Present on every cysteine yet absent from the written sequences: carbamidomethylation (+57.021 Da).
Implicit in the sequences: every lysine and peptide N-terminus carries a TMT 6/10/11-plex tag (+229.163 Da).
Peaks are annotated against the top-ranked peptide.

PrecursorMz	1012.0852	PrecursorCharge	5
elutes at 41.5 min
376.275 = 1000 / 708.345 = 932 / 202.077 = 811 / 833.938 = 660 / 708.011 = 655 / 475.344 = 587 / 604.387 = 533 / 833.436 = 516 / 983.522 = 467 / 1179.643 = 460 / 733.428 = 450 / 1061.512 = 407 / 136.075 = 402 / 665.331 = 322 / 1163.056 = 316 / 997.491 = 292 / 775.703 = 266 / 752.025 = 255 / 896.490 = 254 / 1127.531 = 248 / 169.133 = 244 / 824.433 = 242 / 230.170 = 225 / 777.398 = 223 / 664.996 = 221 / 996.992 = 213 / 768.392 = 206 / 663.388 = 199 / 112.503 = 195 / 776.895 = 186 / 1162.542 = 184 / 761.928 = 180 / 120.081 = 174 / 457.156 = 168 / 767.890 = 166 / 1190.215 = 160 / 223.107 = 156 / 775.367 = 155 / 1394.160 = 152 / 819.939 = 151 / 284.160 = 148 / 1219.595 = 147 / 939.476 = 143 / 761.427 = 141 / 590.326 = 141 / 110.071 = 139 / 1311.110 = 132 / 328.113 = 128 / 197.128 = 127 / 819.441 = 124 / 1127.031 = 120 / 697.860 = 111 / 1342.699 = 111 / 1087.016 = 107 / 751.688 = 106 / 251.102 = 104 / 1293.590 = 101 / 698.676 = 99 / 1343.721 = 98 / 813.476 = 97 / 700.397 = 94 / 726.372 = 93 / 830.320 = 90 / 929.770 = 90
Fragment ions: 376.28 (y1); 475.34 (y2); 604.39 (y3); 733.43 (y4); 896.49 (y5); 983.52 (y6); 1179.64 (y8); 590.33 (y8^2); 1342.70 (y9); 700.40 (b4); 813.48 (b5); 697.86 (b10^2); 726.37 (b11^2); 776.90 (b12^2); 833.44 (b13^2); 939.48 (b15^2); 996.99 (b16^2); 665.00 (b16^3); 1061.51 (b17^2); 708.01 (b17^3); 1127.03 (b18^2); 751.69 (b18^3); 1162.54 (b19^2); 775.37 (b19^3); 1127.53 (y17-NH3^2); 1394.16 (y22-NH3^2); 767.89 (b12-H2O^2); 824.43 (b13-H2O^2); 169.13 (PV-CO internal); 197.13 (PV internal); 223.11 (SY-CO internal); 251.10 (SY internal); 284.16 (PVS internal); 328.11 (PDD internal); 457.16 (PDDE internal); 110.07 (immonium H); 120.08 (immonium F); 136.08 (immonium Y); 230.17 (cleaved tag); 665.33 (b16^3 M+1); 708.35 (b17^3 M+1); 752.03 (b18^3 M+1); 768.39 (b12-H2O^2 M+1); 775.70 (b19^3 M+1); 777.40 (b12^2 M+1); 833.94 (b13^2 M+1); 997.49 (b16^2 M+1)
Plausible peptides:
1) GVWQLYGHSHGTLPDDEMALSFDVGVDCHNFYPVSYEEVK (prob. 90%)
Mass error: +0.1 ppm
Matched intensity: 81%

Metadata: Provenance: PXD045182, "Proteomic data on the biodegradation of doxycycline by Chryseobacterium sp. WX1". The origin of the sample is Chryseobacterium sp. P567. Experimental condition: strain: WX1; material: cells; time: 24 h; medium: doxycycline degradation medium. Proteins were subjected to digestion with trypsin. Instrument: Orbitrap Exploris 480; fragmentation: HCD.